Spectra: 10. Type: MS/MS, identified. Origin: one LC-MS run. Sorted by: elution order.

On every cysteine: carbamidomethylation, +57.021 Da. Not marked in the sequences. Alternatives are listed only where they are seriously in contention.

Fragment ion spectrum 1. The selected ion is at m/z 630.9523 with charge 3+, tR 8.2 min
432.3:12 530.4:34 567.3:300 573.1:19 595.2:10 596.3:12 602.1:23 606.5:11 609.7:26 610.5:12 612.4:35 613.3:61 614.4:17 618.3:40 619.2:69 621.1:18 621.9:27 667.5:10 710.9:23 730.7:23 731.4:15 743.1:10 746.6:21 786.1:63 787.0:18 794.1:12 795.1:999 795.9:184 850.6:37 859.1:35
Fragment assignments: {"710.9": "y11^2+", "746.6": "y12^2+ +A", "795.1": "y13^2+ +P", "859.1": "y14^2+ +Q", "602.1": "y15^3+ +S", "567.3": "y14-18^3+ or y14-17^3+"}
Putative peptide: SSQPASDEQREEDREK 0.90

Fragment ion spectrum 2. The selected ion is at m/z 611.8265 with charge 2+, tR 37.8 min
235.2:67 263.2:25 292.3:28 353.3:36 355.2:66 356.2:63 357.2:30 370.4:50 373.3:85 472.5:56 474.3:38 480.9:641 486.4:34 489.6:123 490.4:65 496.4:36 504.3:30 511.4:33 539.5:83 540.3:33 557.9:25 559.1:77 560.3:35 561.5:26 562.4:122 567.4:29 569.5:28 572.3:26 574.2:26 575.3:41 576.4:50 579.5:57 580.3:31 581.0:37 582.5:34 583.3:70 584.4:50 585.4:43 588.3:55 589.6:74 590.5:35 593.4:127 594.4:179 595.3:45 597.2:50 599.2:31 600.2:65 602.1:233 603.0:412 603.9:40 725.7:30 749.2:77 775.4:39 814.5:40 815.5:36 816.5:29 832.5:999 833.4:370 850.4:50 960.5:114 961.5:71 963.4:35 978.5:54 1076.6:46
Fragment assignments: {"832.5": "y7", "960.5": "y8 +K", "480.9": "y8^2+", "562.4": "y9^2+ +Y", "263.2": "b2 +VY", "602.1": "b5 +KPN", "850.4": "b7 +FT", "1076.6": "b9 +PE", "355.2": "y3-18", "235.2": "a2", "373.3": "y3 or b3-18", "603.0": "precursor-18^2+", "833.4": "y7 isotope", "961.5": "y8 isotope"}
Putative peptide: VYKPNFTPEK 0.99

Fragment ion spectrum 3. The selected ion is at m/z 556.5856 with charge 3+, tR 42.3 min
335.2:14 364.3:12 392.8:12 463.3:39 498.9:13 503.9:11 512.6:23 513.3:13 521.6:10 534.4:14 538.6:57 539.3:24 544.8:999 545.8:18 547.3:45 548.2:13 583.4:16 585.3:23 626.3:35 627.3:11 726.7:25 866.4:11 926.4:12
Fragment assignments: {"463.3": "y3 +QCR", "626.3": "y4 +Y", "726.7": "y12^2+", "627.3": "y4 isotope"}
Putative peptide: ESLDRPDAGTYQCR 0.90

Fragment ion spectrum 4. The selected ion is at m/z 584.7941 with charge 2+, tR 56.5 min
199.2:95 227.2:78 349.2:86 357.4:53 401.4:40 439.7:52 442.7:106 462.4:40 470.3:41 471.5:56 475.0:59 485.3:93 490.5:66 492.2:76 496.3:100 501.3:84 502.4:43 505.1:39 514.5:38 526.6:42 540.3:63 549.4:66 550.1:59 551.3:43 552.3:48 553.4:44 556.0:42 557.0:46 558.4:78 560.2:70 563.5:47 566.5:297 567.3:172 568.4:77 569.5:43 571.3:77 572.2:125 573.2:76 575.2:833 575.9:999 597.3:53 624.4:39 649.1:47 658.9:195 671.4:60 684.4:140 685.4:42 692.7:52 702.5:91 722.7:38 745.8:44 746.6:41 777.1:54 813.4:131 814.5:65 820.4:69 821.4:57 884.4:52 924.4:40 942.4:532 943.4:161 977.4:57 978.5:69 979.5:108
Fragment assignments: {"349.2": "y3 +SSR", "496.3": "y4 +F", "597.3": "y5 +T", "684.4": "y6 +S", "813.4": "y7 +E", "942.4": "y8 +E", "227.2": "b2 +LI", "485.3": "b4 +EE", "572.2": "b5 +S", "820.4": "b7 +TF", "924.4": "y8-18", "199.2": "a2", "575.9": "precursor-18^2+", "685.4": "y6 isotope", "814.5": "y7 isotope", "943.4": "y8 isotope"}
Putative peptide: LIEESTFSSR 0.99

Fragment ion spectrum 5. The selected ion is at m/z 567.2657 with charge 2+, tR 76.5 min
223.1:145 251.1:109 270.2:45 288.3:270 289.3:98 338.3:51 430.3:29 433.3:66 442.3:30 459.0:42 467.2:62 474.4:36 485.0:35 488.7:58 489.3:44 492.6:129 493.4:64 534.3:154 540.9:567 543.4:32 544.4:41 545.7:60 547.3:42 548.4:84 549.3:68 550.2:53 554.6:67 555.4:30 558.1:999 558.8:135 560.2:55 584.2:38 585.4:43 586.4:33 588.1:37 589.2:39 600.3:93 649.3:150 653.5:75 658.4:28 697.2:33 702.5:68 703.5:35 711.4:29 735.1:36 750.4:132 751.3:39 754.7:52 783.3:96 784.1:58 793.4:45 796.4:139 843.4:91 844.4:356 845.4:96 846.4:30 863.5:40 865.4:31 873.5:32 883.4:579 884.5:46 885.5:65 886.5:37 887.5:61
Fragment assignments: {"534.3": "y4", "649.3": "y5 +D", "796.4": "y6 +F", "883.4": "y7 +S", "251.1": "b2 +SY", "600.3": "b5 +SFD", "865.4": "y7-18", "467.2": "b4-18", "223.1": "a2", "558.1": "precursor-18^2+", "884.5": "y7 isotope"}
Putative peptide: SYSFDPVYR 0.99

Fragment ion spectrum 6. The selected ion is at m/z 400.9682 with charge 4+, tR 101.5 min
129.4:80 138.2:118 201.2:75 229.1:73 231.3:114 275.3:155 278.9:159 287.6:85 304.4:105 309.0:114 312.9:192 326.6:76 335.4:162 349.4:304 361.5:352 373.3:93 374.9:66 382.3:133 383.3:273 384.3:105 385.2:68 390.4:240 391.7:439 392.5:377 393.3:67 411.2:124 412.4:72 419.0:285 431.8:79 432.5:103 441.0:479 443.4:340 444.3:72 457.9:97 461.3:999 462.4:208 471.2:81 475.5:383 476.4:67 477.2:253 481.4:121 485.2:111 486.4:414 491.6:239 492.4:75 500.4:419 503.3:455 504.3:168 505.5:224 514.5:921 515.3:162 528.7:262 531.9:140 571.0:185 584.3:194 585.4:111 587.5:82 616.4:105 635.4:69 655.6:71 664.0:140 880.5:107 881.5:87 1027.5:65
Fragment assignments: {"275.3": "y2 +KK", "390.4": "y3 +D", "461.3": "y4 +A", "231.3": "y4^2+", "287.6": "y5^2+ +L", "361.5": "y6^2+ +F", "419.0": "y7^2+ +D", "475.5": "y8^2+ +L", "531.9": "y9^2+ +I", "443.4": "y11^3+ +HQ", "411.2": "b3 +CIH", "326.6": "b5^2+ +QI", "880.5": "b7 +LD", "441.0": "b7^2+", "1027.5": "b8 +F", "514.5": "b8^2+", "571.0": "b9^2+ +L", "664.0": "b11^2+ +AD", "635.4": "b5-17", "431.8": "b7-18^2+", "505.5": "b8-18^2+", "383.3": "b6^2+ or a3", "462.4": "y4 isotope"}
Putative peptide: CIHQILDFLADKK 0.99

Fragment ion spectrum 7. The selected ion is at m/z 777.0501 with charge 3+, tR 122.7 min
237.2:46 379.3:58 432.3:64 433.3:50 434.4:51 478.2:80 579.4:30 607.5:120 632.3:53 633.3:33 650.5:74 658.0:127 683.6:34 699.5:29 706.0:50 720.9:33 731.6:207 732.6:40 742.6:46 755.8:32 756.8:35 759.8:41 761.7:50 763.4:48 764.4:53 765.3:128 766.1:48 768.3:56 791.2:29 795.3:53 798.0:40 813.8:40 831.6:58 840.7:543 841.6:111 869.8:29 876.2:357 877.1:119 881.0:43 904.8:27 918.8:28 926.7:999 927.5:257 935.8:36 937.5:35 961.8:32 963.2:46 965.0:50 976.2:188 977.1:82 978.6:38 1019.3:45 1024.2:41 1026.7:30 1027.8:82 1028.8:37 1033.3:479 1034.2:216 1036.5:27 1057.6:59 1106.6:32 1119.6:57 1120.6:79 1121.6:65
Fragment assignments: {"658.0": "y11^2+", "731.6": "y12^2+ +F", "840.7": "y14^2+ +MS", "876.2": "y15^2+ +A", "926.7": "y16^2+ +T", "976.2": "y17^2+ +V", "1033.3": "y18^2+ +N", "379.3": "b3 +TYN", "478.2": "b4 +V", "579.4": "b5 +T", "650.5": "b6 +A", "237.2": "a2", "607.5": "y10^2+ or b11^2+"}
Putative peptide: TYNVTAMSFTPDEIVEEVRK 0.90

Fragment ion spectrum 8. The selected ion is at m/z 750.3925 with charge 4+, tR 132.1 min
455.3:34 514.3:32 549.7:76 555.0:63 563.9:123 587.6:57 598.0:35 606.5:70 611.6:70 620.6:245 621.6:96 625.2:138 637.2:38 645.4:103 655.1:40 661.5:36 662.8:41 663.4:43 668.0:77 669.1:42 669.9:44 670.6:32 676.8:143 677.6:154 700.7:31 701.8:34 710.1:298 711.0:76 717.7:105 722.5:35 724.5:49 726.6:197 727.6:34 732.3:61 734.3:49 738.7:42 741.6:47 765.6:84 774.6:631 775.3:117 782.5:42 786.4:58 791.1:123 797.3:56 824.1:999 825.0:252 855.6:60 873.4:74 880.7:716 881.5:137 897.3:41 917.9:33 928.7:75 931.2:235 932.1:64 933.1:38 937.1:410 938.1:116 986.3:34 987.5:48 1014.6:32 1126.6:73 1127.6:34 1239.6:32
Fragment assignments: {"645.4": "y11^2+", "710.1": "y12^2+ +E", "774.6": "y13^2+ +E", "824.1": "y14^2+ +V", "880.7": "y15^2+ +L", "937.1": "y16^2+ +I", "625.2": "y16^3+", "797.3": "b7", "1126.6": "b10 +ESI", "563.9": "b10^2+", "1239.6": "b11 +I", "620.6": "b11^2+", "676.8": "b12^2+ +L", "726.6": "b13^2+ +V", "791.1": "b14^2+ +E", "855.6": "b15^2+ +E", "765.6": "y13-18^2+", "717.7": "b13-18^2+", "1127.6": "b10 isotope"}
Putative peptide: IKETPDLESIILVEEPSEEMKELAQK 0.90

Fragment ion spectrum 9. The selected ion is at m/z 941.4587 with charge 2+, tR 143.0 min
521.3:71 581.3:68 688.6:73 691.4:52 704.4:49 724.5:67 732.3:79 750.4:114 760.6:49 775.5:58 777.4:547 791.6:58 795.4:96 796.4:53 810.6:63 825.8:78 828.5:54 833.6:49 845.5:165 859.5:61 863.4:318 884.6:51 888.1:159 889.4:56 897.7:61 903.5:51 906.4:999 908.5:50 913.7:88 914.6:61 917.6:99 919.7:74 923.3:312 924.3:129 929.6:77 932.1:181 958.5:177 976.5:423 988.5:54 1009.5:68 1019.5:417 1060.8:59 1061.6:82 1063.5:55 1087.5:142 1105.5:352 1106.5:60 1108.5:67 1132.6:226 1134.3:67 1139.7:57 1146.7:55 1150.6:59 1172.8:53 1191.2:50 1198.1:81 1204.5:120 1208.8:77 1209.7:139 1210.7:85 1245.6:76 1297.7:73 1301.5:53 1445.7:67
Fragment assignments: {"581.3": "y5", "777.4": "y7 +PV", "906.4": "y8 +E", "1019.5": "y9 +I", "1132.6": "y10 +L", "1245.6": "y11 +L", "833.6": "y15^2+", "750.4": "b7", "863.4": "b8 +L", "976.5": "b9 +I", "1105.5": "b10 +E", "1301.5": "b12 +PV", "732.3": "b7-18", "845.5": "b8-18", "958.5": "b9-18", "1087.5": "b10-18", "1445.7": "a14", "1106.5": "b10 isotope"}
Putative peptide: DTFGSELLIEPVDGDFK 0.90

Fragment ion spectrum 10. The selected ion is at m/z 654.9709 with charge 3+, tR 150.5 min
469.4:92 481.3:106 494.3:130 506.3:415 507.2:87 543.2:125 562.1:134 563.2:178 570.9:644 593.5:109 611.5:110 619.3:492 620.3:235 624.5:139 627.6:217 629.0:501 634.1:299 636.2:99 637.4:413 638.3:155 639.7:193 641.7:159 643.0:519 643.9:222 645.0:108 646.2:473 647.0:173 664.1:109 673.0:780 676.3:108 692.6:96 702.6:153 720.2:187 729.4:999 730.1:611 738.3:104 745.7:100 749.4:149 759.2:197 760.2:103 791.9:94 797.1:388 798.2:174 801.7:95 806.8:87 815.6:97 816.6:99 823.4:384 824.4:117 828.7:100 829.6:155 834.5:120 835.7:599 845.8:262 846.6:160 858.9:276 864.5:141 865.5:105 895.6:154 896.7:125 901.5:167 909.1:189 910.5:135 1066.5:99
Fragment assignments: {"563.2": "y5", "749.4": "y7 +GE", "864.5": "y8 +D", "570.9": "y10^2+ +FE", "673.0": "y12^2+ +GF", "729.4": "y13^2+ +I", "506.3": "b5", "619.3": "b6 +I", "676.3": "b7 +G", "823.4": "b8 +F", "636.2": "b12^2+", "909.1": "b17^2+", "507.2": "b5 isotope", "620.3": "b6 isotope", "824.4": "b8 isotope"}
Putative peptide: ADYGVIGFFEDGESELSK 0.90

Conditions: The sample was taken from Magallana gigas. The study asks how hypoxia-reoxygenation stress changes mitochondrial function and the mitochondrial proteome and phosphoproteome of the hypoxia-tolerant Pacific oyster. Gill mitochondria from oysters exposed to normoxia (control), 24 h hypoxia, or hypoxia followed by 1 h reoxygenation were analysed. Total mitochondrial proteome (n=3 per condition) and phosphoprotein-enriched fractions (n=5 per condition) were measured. Conditions of this sample: material: gill mitochondria; extract: phosphoprotein-enriched mitochondrial proteins. Proteins were cut into peptides with trypsin. Fragmentation was done with CID. Fragment tolerance: 0.5 m/z.